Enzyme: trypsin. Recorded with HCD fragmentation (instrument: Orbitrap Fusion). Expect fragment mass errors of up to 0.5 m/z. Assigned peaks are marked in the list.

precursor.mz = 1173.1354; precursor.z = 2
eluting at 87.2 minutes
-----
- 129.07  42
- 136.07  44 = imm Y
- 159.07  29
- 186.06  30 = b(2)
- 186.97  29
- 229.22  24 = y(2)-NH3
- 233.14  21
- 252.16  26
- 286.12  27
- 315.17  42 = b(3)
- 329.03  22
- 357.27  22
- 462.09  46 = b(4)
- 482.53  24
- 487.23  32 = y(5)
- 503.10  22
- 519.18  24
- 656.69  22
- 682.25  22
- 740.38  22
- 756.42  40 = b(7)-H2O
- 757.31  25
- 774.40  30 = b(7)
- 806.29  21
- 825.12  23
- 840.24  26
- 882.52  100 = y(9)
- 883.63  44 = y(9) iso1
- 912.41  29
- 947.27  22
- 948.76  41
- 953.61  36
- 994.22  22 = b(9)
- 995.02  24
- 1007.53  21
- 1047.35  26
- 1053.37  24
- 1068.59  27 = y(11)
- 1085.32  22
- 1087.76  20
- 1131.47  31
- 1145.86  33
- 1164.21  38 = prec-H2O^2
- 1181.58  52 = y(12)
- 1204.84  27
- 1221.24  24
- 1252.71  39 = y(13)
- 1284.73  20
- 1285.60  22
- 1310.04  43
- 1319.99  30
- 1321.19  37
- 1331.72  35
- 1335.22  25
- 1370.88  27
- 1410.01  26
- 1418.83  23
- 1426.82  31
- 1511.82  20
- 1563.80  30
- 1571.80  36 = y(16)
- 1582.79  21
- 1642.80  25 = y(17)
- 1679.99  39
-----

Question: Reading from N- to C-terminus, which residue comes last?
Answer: R, arginine.

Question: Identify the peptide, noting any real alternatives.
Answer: NAEFLQAYGVAIADGPLKGLAAR
Match confidence: almost certain

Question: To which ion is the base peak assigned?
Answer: The signal at m/z 882.52 corresponds to y(9), namely the last 9 residues (GPLKGLAAR), charge 1+.

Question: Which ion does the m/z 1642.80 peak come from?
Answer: The peak at m/z 1642.80 is y(17): the last 17 residues (AYGVAIADGPLKGLAAR), charge 1+.

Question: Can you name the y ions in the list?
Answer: y5, y9, y11, y12, y13, y16 and y17.

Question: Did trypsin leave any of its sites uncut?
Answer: 1 altogether: after K18.